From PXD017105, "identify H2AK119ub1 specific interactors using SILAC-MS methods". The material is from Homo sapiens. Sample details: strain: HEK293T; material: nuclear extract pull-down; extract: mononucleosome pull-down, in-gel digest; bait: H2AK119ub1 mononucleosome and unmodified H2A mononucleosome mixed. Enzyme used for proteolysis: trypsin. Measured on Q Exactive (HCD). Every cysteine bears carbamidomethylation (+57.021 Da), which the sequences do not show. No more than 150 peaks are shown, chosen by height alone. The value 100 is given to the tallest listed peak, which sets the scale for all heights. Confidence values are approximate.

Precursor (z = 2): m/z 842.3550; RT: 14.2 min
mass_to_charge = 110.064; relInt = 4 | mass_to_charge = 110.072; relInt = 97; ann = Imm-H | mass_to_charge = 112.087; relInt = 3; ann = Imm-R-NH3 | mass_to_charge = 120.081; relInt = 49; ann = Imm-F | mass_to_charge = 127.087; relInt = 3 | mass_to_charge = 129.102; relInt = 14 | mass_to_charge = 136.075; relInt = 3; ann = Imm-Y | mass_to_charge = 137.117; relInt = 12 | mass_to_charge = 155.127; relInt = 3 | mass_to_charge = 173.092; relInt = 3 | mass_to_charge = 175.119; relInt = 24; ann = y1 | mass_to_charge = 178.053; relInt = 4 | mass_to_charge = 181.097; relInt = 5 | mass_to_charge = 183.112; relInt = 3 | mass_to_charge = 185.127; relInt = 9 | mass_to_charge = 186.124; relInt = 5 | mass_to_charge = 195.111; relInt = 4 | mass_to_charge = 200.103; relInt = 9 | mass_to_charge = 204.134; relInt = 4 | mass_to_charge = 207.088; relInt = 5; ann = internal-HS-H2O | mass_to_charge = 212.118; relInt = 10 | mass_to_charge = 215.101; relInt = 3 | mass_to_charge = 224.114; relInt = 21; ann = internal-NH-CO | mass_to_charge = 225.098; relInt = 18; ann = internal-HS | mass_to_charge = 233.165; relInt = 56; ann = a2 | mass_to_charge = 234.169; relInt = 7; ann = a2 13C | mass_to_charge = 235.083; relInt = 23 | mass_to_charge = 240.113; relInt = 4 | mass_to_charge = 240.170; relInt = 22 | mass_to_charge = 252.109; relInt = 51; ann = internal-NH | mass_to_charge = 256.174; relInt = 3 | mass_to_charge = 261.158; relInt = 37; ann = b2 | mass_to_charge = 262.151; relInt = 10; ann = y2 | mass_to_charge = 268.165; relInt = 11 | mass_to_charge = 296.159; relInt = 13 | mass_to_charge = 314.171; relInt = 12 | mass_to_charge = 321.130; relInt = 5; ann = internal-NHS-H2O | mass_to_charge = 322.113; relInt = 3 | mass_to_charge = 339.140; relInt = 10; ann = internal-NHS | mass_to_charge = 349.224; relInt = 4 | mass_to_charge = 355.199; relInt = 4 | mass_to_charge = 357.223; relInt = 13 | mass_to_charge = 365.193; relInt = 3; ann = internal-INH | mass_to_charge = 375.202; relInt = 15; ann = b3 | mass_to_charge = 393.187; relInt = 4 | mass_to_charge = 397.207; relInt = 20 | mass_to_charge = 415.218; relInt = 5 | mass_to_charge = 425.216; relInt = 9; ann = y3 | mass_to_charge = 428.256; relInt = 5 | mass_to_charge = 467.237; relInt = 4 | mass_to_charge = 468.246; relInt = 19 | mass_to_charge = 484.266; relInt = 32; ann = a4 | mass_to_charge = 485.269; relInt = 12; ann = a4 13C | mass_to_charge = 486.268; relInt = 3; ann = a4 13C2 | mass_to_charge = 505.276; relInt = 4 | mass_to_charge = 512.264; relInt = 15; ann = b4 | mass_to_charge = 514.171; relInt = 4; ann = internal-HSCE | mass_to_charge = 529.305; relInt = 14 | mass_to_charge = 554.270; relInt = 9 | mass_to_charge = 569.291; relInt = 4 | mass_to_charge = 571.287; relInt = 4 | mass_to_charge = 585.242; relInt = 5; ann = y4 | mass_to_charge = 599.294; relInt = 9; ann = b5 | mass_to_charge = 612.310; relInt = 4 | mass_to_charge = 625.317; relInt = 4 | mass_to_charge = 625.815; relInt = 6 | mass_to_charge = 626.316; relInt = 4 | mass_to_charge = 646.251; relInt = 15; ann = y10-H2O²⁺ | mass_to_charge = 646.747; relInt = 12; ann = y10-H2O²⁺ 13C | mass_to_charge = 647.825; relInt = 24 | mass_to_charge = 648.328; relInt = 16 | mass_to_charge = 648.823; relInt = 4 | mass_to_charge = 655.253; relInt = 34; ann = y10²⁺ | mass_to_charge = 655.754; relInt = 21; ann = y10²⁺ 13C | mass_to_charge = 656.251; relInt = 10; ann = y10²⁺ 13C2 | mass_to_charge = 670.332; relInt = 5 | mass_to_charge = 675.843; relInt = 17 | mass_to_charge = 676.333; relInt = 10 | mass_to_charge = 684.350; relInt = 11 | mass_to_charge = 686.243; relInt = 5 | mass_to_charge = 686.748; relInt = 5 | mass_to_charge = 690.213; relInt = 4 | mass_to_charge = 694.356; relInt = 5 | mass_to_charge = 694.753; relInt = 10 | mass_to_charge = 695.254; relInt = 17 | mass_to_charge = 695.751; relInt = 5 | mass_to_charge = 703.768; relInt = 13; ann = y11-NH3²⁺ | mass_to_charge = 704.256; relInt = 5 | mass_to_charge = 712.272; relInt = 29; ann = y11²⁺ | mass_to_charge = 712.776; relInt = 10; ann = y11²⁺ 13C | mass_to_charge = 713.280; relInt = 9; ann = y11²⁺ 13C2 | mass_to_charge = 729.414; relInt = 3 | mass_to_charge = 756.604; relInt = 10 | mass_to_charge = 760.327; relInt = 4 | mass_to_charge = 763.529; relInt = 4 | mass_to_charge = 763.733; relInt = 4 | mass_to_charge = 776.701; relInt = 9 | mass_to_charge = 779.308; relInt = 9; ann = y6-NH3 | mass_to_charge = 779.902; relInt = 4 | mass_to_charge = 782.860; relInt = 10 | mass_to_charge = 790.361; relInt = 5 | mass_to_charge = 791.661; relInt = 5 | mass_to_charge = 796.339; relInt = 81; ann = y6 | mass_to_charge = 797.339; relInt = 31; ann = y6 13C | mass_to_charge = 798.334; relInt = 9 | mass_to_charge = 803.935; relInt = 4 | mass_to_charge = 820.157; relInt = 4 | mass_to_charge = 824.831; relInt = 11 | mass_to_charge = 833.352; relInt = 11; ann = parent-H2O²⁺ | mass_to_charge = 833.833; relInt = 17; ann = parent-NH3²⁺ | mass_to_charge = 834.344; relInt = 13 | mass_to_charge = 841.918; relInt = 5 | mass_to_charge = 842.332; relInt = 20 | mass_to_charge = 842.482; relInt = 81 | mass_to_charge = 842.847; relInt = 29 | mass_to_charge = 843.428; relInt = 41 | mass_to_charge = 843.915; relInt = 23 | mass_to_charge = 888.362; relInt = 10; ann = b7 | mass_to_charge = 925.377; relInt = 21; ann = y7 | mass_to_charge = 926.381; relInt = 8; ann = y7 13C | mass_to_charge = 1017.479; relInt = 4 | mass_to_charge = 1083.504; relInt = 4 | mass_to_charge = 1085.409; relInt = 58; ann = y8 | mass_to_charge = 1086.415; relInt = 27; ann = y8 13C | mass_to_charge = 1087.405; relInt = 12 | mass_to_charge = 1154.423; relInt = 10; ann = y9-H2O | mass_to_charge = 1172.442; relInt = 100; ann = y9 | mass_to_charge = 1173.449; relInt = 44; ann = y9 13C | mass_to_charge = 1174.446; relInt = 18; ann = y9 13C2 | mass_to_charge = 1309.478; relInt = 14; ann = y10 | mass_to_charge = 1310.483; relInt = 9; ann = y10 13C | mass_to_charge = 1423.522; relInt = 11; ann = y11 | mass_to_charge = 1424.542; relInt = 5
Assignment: FINHSCEPNCYSR 99%
PTMs: only the fixed ones
Chemical formula: C70H102N22O23S2
Error: +1.5 ppm
Intensity explained: 59%
Bond coverage: 10 of 12
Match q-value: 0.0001
Neutral mass: 1682.695 Da